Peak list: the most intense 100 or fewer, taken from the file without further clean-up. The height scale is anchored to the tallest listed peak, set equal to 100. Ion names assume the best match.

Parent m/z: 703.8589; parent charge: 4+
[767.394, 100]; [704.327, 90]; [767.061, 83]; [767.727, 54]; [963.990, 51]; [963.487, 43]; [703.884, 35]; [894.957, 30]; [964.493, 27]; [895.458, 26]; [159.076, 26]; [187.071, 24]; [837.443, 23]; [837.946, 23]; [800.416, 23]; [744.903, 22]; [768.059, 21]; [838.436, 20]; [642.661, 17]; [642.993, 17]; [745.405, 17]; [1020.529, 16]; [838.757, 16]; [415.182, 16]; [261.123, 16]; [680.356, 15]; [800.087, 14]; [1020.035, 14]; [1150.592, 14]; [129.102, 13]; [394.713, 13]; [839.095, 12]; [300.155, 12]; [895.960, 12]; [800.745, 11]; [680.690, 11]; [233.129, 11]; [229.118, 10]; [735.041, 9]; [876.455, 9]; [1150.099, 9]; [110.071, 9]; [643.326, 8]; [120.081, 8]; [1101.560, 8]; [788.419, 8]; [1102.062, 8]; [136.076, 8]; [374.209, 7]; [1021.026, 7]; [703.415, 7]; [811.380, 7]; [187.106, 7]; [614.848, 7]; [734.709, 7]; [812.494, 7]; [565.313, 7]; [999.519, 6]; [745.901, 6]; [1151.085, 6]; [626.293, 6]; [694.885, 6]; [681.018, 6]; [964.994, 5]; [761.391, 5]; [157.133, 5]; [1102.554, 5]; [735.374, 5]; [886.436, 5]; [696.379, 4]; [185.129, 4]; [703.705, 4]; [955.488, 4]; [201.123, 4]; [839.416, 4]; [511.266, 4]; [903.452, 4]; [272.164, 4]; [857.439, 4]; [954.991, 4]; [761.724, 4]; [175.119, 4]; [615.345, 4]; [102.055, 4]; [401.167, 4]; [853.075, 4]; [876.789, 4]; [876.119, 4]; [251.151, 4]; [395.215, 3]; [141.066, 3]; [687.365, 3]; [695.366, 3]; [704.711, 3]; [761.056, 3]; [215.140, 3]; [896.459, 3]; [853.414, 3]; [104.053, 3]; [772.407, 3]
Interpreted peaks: 175.12 is y1, 187.11 is y4^3+, 687.37 is y6, 788.42 is y7, 394.71 is y7^2+, 903.45 is y8, 565.31 is y10^2+, 614.85 is y11^2+, 696.38 is y12^2+, 744.90 is y13^2+, 837.44 is y15^2+, 894.96 is y16^2+, 963.49 is y17^2+, 642.66 is y17^3+, 1020.04 is y18^2+, 680.36 is y18^3+, 1101.56 is y19^2+, 734.71 is y19^3+, 1150.10 is y20^2+, 767.06 is y20^3+, 800.09 is y21^3+, 838.44 is y22^3+, 876.12 is y23^3+, 187.07 is b2, 300.16 is b3, 415.18 is b4, 159.08 is a2, 272.16 is a3, 157.13 is internal-AI-CO, 185.13 is internal-AI, 201.12 is internal-ID-CO, 229.12 is internal-ID, 233.13 is internal-PY-CO, 251.15 is internal-LH, 261.12 is internal-PY, 374.21 is internal-PYL, 511.27 is internal-PYLH, 626.29 is internal-PYLHD, 104.05 is immonium M, 110.07 is immonium H, 136.08 is immonium Y, 395.22 is y7^2+ iso1, 615.35 is y11^2+ iso1, 642.99 is y17^3+ iso1, 643.33 is y17^3+ iso2, 680.69 is y18^3+ iso1, 681.02 is y18^3+ iso2, 735.04 is y19^3+ iso1, 735.37 is y19^3+ iso2, 745.41 is y13^2+ iso1, 745.90 is y13^2+ iso2, 767.39 is y20^3+ iso1, 767.73 is y20^3+ iso2, 768.06 is y20^3+ iso3, 800.42 is y21^3+ iso1, 800.75 is y21^3+ iso2, 837.95 is y15^2+ iso1, 876.46 is y23^3+ iso1, 876.79 is y23^3+ iso2, 895.46 is y16^2+ iso1, 895.96 is y16^2+ iso2, 896.46 is y16^2+ iso3, 963.99 is y17^2+ iso1, 964.49 is y17^2+ iso2, 964.99 is y17^2+ iso3, 1020.53 is y18^2+ iso1, 1021.03 is y18^2+ iso2, 1102.06 is y19^2+ iso1, 1102.55 is y19^2+ iso2, 1150.59 is y20^2+ iso1, 1151.09 is y20^2+ iso2
Candidate: DAIDVPYLHDGQPYVLIDTAGMRPR (almost certain)
Modified residues: none | Formula: C125H194N34O38S | Calculated monoisotopic mass: 2811.4014 Da | Precursor mass error: +1.8 ppm | Explained intensity: 79% | Bond coverage: 18 of 24 | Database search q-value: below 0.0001 | Source protein: GTPase Der (der, B2UMV5) | Position in protein: 226-250 | Protein's organism: Akkermansia muciniphila | Order not shown by the fragments: D1-A2, G11-Q12, A20-G21, M22-P24

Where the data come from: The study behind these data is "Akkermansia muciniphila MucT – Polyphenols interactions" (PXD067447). The sample material stems from Akkermansia muciniphila ATCC BAA-835. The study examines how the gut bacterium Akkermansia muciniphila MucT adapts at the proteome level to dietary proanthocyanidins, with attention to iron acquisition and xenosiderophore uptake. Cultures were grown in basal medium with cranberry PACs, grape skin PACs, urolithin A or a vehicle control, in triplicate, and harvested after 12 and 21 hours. Conditions of this sample: strain: MucT (ATCC BAA-835); material: cells; medium: basal medium; treatment: vehicle control; time: 21 h. Digestion protease: trypsin. The peptide ions were fragmented by HCD; the mass spectrometer was Orbitrap Exploris 480.